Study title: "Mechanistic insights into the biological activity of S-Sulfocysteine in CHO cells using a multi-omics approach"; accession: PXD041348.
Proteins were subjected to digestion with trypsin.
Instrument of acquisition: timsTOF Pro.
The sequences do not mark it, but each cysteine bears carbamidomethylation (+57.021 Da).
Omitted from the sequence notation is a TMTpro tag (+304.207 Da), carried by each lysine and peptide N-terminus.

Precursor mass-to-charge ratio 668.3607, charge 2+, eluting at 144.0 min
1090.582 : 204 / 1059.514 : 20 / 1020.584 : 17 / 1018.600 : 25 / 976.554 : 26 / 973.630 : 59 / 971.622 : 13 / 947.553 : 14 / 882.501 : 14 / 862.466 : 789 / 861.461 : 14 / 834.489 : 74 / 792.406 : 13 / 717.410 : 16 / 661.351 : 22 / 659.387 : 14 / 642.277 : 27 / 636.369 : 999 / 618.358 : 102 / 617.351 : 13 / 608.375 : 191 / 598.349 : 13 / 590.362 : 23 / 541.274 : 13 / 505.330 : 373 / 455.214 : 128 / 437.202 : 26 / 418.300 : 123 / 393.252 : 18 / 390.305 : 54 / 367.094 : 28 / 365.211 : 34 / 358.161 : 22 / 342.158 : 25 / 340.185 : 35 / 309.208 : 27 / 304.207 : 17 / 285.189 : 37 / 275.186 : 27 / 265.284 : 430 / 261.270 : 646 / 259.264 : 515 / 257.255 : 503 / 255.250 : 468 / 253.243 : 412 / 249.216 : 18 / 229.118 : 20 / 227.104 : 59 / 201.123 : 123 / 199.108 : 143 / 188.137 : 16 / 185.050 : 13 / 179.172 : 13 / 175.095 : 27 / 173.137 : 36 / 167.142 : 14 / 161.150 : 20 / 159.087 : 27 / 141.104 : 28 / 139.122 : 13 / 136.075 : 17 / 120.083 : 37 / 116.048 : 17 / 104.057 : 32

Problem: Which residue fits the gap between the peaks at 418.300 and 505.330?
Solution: They sit 87.030 apart, and that matches serine (S) (residue mass 87.032).

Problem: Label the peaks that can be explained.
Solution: 418.300 -> b1 +I, 505.330 -> b2 +S, 636.369 -> b3 +M, 862.466 -> b5 +PE, 1090.582 -> b7 +ID, 229.118 -> y2-NH3, 618.358 -> b3-H2O, 390.305 -> a1, 608.375 -> a3, 340.185 -> int. PEI, 358.161 -> int. EID, 455.214 -> int. PEID

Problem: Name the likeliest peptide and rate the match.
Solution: ISMPEIDLN, 85%; or anything else, 15%

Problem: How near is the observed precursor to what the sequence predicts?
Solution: Using the theoretical m/z of 668.3611, one obtains an error of -0.6 ppm.